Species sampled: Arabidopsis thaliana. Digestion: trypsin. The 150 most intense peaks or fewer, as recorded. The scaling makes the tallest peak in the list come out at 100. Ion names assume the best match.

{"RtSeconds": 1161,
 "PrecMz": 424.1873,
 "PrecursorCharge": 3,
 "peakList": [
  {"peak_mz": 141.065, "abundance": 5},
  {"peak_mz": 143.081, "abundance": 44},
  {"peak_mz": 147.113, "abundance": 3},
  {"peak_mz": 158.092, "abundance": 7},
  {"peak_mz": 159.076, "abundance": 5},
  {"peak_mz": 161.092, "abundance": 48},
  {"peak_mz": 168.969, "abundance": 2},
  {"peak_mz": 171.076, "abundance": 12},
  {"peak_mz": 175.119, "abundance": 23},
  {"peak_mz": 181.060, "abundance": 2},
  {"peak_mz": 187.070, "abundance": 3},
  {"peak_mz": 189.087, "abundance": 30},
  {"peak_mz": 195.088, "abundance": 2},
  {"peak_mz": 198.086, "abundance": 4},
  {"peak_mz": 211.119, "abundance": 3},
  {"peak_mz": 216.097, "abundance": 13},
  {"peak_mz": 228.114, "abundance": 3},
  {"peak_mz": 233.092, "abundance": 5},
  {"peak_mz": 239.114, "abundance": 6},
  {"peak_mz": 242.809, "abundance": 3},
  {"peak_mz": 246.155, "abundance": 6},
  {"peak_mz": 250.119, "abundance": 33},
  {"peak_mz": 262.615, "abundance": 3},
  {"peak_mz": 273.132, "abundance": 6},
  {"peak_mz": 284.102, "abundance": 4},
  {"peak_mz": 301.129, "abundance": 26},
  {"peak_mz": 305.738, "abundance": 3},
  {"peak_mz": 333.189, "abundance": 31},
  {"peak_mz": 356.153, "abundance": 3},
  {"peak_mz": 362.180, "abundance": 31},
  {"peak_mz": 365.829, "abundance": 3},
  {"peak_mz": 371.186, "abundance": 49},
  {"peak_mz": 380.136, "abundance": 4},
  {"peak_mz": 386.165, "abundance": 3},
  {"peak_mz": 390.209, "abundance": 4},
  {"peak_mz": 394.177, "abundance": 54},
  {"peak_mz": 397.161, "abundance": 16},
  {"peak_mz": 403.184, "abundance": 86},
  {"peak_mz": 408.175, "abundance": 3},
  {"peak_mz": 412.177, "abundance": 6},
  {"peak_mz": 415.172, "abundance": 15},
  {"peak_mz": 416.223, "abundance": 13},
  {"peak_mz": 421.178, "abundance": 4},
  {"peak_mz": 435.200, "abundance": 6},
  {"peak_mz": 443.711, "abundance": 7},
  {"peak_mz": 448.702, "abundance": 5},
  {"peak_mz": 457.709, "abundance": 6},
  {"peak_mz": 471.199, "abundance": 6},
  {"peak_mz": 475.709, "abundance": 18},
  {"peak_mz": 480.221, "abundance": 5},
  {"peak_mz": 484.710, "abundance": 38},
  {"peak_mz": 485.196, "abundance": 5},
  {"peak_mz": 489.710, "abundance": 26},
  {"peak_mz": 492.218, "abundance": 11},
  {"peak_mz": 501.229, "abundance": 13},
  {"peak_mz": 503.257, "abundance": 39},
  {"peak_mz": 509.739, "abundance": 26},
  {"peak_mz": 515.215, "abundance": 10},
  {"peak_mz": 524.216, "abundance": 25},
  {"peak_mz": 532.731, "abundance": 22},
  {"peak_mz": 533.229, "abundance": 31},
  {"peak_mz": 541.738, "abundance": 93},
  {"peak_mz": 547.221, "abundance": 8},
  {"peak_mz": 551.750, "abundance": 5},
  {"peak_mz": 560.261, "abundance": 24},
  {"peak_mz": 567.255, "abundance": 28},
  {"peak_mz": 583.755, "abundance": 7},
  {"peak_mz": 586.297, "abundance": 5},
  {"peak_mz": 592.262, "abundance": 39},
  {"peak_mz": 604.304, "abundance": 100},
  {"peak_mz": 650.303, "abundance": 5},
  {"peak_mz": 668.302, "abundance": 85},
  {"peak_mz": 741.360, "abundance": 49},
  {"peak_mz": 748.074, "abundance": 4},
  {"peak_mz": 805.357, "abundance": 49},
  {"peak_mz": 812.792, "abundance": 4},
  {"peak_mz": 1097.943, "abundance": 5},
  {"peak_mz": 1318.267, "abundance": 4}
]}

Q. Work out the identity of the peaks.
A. 175.12 -> y1 | 246.16 -> y2 | 333.19 -> y3 | 480.22 -> y4 | 567.26 -> y5 | 668.30 -> y6 | 805.36 -> y7 | 403.18 -> y7^2 | 484.71 -> y8^2 | 541.74 -> y9^2 | 592.26 -> y10^2 | 189.09 -> b2 | 158.09 -> y1-NH3 | 416.22 -> y4-CH4SO | 503.26 -> y5-CH4SO | 604.30 -> y6-CH4SO | 741.36 -> y7-CH4SO | 371.19 -> y7-CH4SO^2 | 394.18 -> y7-H2O^2 | 475.71 -> y8-H2O^2 | 509.74 -> y9-CH4SO^2 | 532.73 -> y9-H2O^2 | 533.23 -> y9-NH3^2 | 560.26 -> y10-CH4SO^2 | 583.76 -> y10-NH3^2 | 171.08 -> b2-H2O | 161.09 -> a2 | 141.07 -> int SA-H2O | 159.08 -> int SA | 198.09 -> int TN-H2O | 211.12 -> int HT-CO | 216.10 -> int TN | 239.11 -> int HT | 273.13 -> int YH-CO | 301.13 -> int YH | 415.17 -> int NYH

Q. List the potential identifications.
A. STNYHTSM(+15.99)SAR
Probability correct: 0.99
Not ruled out: none

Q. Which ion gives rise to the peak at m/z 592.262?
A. m/z 592.262, ion y10^2, the last 10 residues (TNYHTSMSAR), charge 2+.

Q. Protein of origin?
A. SUPPRESSOR-OF-WHITE-APRICOT/SURP RNA-binding domain containing protein 1 (SWAP1, O49570), residues 636 to 646; the same sequence is also encoded elsewhere (other genes: 2).

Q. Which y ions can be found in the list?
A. y1, y2, y3, y4, y5, y6, y7, y8, y9 and y10.

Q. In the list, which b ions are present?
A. b2.